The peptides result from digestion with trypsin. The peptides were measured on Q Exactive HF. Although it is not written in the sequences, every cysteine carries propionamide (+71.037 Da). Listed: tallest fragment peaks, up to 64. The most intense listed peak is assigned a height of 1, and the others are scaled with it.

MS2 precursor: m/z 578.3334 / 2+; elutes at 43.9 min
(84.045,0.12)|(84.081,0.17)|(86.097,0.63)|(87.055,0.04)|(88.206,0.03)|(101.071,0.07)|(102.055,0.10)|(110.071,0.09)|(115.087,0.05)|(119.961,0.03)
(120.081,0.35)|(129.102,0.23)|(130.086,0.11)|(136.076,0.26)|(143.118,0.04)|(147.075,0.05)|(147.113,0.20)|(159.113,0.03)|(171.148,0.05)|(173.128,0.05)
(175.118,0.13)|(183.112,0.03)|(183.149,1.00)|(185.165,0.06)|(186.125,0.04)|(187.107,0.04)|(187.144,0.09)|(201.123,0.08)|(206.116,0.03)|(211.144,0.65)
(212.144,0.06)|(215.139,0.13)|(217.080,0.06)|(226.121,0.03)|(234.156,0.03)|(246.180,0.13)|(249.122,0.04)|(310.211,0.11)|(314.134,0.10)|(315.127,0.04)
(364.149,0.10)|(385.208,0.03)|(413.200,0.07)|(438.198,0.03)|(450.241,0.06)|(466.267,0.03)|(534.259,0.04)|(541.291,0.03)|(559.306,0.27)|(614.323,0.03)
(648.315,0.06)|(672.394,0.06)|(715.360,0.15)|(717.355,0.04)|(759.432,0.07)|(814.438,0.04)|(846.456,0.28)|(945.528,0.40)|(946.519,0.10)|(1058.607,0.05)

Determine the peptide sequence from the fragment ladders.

The precursor m/z of 578.3334 at charge 2+ translates to a neutral mass of 1154.652 Da.

The y ions, taken from the C-terminus, build up from water plus a proton (19.018):
y1 147.113: +128.095 = K
y2 246.180: +99.067 = V
y? 559.306: +313.126 = a gap, left open
y? 672.394: +113.088 = L/I
y? 759.432: +87.038 = S
y? 846.456: +87.024 = S
y? 945.528: +99.072 = V
y? 1058.607: +113.079 = L/I
Difference between MH+ and the last y ion: 97.05 = P

Reading from the N-terminal end, the b series starts at a proton (1.007):
b2 211.144: +210.137 = a gap, perhaps L/I + P
b3 310.211: +99.067 = V

These steps get as far as PLVSSL[313.126]VK, leaving the gaps open. Read L as L or I.

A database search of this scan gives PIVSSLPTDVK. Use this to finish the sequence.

PTD weighs 313.127, for the gap of 313.126.
Total: 1154.655 Da calculated, 1154.652 Da from the precursor.

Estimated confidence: 99%
Matched peaks: 84.081 = Imm-K-NH3, 86.097 = Imm-L/I, 129.102 = y1-H2O+, 130.086 = y1-NH3+, 147.113 = y1+, 159.113 = internal VS-CO, 173.128 = internal SL-CO, 183.112 = internal SL-H2O, 183.149 = a2+, 187.107 = internal VS, 201.123 = internal SL, 211.144 = b2+, 212.144 = b2+ 13C, 217.080 = internal TD, 246.180 = y2+, 310.211 = b3+, 314.134 = internal PTD, 385.208 = internal SSLP, 413.200 = internal PTDV, 466.267 = b5-H2O+, 541.291 = y5-H2O+, 559.306 = y5+, 672.394 = y6+, 759.432 = y7+, 846.456 = y8+, 945.528 = y9+, 1058.607 = y10+